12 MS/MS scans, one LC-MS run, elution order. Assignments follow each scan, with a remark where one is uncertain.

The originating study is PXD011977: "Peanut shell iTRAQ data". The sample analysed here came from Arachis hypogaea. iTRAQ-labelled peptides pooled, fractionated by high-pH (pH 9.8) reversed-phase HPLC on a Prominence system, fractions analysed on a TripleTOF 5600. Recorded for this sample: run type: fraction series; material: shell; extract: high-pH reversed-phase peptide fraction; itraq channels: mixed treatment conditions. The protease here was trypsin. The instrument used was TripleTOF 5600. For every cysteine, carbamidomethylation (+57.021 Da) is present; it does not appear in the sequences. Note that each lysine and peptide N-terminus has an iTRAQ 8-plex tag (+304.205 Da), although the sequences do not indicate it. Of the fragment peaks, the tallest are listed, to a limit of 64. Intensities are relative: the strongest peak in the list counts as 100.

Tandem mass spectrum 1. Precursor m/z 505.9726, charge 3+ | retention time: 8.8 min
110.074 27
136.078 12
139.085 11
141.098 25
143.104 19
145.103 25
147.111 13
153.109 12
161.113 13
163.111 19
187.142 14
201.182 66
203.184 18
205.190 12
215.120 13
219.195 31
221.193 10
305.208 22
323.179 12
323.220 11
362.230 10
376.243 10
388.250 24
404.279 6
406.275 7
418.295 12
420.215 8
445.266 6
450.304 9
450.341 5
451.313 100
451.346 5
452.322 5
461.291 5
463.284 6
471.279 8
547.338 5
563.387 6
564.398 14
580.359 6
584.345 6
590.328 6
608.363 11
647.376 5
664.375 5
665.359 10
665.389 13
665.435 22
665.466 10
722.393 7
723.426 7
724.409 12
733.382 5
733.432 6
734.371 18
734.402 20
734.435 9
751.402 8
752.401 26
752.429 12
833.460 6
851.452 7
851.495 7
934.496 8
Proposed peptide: TTTGSVTLK (0.99)
What each peak is: 406.28 [b1], 451.31 [y1], 452.32 [y1 isotope], 547.34 [y8-NH3^2], 564.40 [y2], 580.36 [a3], 590.33 [b3-H2O], 608.36 [b3], 647.38 [b4-H2O], 665.39 [b4], 665.44 [y3], 724.41 [a5], 734.40 [b5-H2O], 752.40 [b5], 833.46 [b6-H2O], 851.50 [b6], 934.50 [b7-H2O]

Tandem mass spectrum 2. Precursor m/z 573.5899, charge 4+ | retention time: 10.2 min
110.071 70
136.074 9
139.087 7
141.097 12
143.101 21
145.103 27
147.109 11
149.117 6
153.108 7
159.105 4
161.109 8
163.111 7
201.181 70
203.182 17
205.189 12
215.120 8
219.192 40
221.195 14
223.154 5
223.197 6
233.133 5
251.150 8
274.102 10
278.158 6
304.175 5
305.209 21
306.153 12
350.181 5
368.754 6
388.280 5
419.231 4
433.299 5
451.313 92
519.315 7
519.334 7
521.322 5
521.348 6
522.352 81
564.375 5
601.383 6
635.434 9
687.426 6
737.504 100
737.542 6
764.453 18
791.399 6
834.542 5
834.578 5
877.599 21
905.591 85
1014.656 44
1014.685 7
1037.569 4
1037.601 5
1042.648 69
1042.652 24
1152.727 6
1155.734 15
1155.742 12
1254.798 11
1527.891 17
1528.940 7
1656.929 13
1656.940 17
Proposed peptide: KPAHLVTGDELAK (0.99)
What each peak is: 110.07 [imm H], 223.15 [HL-CO internal], 251.15 [HL internal], 274.10 [TGD internal], 305.21 [tag ion], 306.15 [PAH internal], 419.23 [PAHL internal], 433.30 [y1-H2O], 451.31 [y1], 522.35 [y2], 635.43 [y3], 737.50 [b1], 764.45 [prec^3], 834.54 [b2], 877.60 [a3], 905.59 [b3], 1014.66 [a4], 1037.57 [y7], 1042.65 [b4], 1155.74 [b5], 1254.80 [b6], 1527.89 [b9], 1656.94 [b10]

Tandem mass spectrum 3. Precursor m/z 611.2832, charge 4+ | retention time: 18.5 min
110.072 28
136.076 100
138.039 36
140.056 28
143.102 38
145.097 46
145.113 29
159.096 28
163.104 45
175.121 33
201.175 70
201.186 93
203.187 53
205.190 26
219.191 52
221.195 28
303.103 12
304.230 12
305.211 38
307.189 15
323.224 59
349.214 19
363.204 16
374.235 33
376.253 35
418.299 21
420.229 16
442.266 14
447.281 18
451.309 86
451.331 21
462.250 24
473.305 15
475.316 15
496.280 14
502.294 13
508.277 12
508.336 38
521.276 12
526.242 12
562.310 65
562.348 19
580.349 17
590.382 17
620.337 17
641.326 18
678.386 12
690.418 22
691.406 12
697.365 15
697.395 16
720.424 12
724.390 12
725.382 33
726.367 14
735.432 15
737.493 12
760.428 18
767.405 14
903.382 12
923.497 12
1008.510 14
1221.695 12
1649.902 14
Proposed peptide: AADYVSEDGSFGDDEEK (0.90)
What each peak is: 136.08 [imm Y], 305.21 [tag ion], 376.25 [b1], 447.28 [b2], 451.31 [y1], 562.31 [b3], 562.35 [y2-H2O], 580.35 [y2], 691.41 [y3-H2O], 697.37 [a4], 725.38 [b4]

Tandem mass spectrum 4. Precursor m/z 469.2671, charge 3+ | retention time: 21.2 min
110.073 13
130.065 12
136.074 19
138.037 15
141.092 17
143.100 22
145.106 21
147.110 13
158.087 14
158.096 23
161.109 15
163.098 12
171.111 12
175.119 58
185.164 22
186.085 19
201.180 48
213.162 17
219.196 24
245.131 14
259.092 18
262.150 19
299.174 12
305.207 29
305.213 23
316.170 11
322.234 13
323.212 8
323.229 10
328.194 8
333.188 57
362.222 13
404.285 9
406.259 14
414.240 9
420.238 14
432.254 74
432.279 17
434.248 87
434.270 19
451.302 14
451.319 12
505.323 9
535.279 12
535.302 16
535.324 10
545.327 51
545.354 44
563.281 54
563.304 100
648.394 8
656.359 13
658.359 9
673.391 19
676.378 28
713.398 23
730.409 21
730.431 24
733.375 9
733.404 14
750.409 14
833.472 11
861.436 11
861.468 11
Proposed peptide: EELGQLVASR (0.99)
What each peak is: 158.10 [y1-NH3], 171.11 [LG internal], 175.12 [y1], 185.16 [LV-CO internal], 186.09 [GQ internal], 213.16 [LV internal], 245.13 [y2-NH3], 262.15 [y2], 299.17 [LGQ internal], 305.21 [tag ion], 316.17 [y3-NH3], 328.19 [y6-H2O^2], 333.19 [y3], 406.26 [a1], 414.24 [y4-H2O], 432.25 [y4], 434.25 [b1], 535.30 [a2], 545.35 [y5], 563.30 [b2], 648.39 [a3], 656.36 [y6-NH3], 658.36 [b3-H2O], 673.39 [y6], 676.38 [b3], 713.40 [y7-NH3], 730.43 [y7], 733.40 [b4], 833.47 [a5], 861.47 [b5]

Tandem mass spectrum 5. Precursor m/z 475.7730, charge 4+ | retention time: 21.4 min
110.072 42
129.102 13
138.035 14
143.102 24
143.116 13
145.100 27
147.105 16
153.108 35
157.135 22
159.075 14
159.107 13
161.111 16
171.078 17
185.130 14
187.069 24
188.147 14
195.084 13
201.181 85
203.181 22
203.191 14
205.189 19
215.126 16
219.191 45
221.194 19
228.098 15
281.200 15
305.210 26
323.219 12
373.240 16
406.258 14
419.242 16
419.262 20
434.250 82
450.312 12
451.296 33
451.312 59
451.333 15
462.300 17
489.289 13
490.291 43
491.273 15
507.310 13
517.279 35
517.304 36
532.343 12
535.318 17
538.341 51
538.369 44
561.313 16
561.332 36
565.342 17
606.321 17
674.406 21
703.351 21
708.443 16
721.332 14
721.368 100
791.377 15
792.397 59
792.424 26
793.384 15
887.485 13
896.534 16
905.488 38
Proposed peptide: ETADALVSTGLSK (0.99)
What each peak is: 305.21 [tag ion], 406.26 [a1], 434.25 [b1], 451.31 [y1], 489.29 [y7-H2O^2], 507.31 [a2], 517.30 [b2-H2O], 535.32 [b2], 538.34 [y2], 606.32 [b3], 674.41 [y11-H2O^2], 703.35 [b4-H2O], 708.44 [y4], 721.37 [b4], 792.40 [b5], 887.49 [b6-H2O], 896.53 [y6], 905.49 [b6]

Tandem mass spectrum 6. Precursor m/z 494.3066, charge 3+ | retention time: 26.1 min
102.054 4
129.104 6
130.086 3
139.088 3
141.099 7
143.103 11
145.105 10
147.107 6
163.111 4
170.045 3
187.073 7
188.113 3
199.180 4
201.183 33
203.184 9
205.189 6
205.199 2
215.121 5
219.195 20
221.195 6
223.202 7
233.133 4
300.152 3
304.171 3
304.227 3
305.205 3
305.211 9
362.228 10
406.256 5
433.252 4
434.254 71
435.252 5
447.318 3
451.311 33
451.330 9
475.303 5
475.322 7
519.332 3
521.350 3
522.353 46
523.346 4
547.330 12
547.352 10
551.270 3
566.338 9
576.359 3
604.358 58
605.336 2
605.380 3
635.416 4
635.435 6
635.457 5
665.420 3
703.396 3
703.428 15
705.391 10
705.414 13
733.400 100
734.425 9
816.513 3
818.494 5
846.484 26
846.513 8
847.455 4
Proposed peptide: EIGELIAK (0.99)
What each peak is: 102.05 [imm E], 187.07 [GE internal], 300.15 [IGE internal], 305.21 [tag ion], 406.26 [a1], 434.25 [b1], 435.25 [b1 isotope], 451.31 [y1], 522.35 [y2], 576.36 [a3], 604.36 [b3], 635.44 [y3], 705.41 [a4], 733.40 [b4], 818.49 [a5], 846.48 [b5]

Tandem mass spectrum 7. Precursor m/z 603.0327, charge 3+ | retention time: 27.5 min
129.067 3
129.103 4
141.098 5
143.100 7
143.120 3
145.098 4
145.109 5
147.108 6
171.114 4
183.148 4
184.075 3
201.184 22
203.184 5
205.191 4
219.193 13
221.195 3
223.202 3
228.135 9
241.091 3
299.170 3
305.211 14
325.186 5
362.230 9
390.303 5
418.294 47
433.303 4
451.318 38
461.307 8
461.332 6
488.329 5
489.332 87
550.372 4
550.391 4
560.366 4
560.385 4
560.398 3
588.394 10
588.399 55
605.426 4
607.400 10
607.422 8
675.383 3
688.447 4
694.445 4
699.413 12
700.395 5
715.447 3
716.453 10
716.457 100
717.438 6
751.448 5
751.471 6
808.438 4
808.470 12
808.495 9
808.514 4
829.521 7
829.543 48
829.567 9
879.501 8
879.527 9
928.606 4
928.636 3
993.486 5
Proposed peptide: LAVQLVAGGSGVK (0.99)
What each peak is: 129.07 [AG internal], 143.12 [AV-CO internal], 171.11 [AV internal], 228.14 [VQ internal], 299.17 [AVQ internal], 305.21 [tag ion], 390.30 [a1], 418.29 [b1], 433.30 [y1-H2O], 451.32 [y1], 461.33 [a2], 489.33 [b2], 550.39 [y2], 560.40 [a3], 588.40 [b3], 607.40 [y3], 694.45 [y4], 699.41 [b4-NH3], 716.46 [b4], 751.47 [y5], 808.50 [y6], 829.54 [b5], 879.53 [y7], 928.61 [b6]

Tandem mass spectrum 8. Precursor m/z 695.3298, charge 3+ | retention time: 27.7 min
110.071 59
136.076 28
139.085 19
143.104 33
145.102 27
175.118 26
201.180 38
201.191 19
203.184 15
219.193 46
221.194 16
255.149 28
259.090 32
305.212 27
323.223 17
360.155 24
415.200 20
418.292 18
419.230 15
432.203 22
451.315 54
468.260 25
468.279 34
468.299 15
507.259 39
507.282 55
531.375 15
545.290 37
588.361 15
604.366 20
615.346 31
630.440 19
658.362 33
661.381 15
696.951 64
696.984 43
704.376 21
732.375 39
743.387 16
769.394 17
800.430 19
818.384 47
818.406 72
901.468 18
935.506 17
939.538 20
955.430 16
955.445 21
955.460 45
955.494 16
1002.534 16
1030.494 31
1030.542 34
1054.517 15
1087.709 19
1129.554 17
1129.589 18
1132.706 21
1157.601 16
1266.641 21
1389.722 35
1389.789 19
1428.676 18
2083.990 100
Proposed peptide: YFQGTEVHCILCPR (0.99)
What each peak is: 110.07 [imm H], 136.08 [imm Y], 175.12 [y1], 255.15 [y2-NH3], 305.21 [tag ion], 432.20 [y3], 468.28 [b1], 545.29 [y4], 615.35 [b2], 658.36 [y5], 743.39 [b3], 800.43 [b4], 818.41 [y6], 901.47 [b5], 955.46 [y7], 1002.53 [a6], 1030.49 [b6], 1054.52 [y8], 1129.59 [b7], 1266.64 [b8]

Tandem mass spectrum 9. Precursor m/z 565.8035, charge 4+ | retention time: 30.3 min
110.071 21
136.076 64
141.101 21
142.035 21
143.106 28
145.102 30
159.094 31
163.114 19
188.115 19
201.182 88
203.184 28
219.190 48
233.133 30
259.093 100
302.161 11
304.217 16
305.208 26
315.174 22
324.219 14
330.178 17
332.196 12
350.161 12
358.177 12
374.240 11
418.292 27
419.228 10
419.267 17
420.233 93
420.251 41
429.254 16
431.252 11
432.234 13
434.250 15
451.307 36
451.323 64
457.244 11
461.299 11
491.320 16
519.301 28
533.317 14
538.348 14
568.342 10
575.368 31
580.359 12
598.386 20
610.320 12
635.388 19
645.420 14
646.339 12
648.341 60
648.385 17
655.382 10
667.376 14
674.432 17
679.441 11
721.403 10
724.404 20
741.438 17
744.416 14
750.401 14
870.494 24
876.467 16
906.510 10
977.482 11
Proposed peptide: DVEIDTTQPPYVFK (0.99)
What each peak is: 136.08 [imm Y], 305.21 [tag ion], 358.18 [PPY internal], 420.23 [b1], 451.32 [y1], 457.24 [PPYV internal], 491.32 [a2], 519.30 [b2], 598.39 [y2], 648.34 [b3], 679.44 [y3-H2O], 750.40 [y10^2], 876.47 [b5], 977.48 [b6]

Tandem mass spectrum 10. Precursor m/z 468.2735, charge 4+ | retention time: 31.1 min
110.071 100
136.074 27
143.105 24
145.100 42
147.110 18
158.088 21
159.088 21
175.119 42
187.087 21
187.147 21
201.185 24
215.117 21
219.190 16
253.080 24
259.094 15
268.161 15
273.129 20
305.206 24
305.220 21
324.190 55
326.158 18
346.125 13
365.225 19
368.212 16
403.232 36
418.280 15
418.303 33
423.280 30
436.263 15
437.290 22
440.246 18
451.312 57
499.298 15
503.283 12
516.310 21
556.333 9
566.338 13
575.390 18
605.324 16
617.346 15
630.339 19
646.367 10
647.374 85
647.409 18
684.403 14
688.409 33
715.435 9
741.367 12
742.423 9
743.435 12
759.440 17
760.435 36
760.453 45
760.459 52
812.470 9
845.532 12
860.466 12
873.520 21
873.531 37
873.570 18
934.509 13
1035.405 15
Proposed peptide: RADLIHTAATILDR (0.99)
What each peak is: 110.07 [imm H], 158.09 [y1-NH3], 175.12 [y1], 273.13 [y2-NH3], 324.19 [b3^2], 403.23 [y3], 437.29 [b5^2], 499.30 [y4-NH3], 516.31 [y4], 556.33 [b7^2], 617.35 [y5], 630.34 [b3-NH3], 647.37 [b3], 688.41 [y6], 742.42 [b4-H2O], 743.44 [b4-NH3], 759.44 [y7], 760.46 [b4], 860.47 [y8], 873.53 [b5]

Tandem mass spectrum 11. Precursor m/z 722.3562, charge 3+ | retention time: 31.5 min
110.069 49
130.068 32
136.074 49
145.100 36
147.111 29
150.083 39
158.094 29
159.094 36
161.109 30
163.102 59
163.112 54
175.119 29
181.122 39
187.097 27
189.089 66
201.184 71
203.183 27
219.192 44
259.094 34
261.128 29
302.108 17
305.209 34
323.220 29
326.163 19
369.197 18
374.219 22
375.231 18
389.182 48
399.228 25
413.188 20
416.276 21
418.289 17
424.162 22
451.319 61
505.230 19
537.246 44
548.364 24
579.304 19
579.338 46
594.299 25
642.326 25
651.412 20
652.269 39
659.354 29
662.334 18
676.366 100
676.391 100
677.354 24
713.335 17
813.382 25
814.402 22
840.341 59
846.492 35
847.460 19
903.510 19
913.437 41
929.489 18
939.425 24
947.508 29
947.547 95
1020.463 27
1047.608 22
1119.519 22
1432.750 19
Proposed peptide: AEIEGEIGMQQMGLQAR (0.60); alternatively IDRLMELYMRYSDR (0.10)
Another sequence also explains some of the peaks.
What each peak is for the first candidate: 158.09 [y1-NH3], 175.12 [y1], 305.21 [tag ion], 374.22 [y3], 1119.52 [y10]

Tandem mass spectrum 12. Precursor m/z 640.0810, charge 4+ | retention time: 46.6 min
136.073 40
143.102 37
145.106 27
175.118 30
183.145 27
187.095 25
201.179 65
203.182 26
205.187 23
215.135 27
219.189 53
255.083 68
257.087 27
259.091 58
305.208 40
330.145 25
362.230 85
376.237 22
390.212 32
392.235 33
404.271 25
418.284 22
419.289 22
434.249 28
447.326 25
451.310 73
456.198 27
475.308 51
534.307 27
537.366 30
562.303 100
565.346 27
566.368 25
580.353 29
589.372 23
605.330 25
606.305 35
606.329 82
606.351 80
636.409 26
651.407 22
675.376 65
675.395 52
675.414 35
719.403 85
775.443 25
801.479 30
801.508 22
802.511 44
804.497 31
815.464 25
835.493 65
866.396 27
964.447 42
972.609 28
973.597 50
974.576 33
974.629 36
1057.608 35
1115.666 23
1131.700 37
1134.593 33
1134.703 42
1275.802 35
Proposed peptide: EGAIVSASDISAAMVAEAEK (0.90)
What each peak is: 305.21 [tag ion], 434.25 [b1], 451.31 [y1], 534.31 [a3], 562.30 [b3], 580.35 [y2], 651.41 [y3], 675.40 [b4], 1134.59 [b9]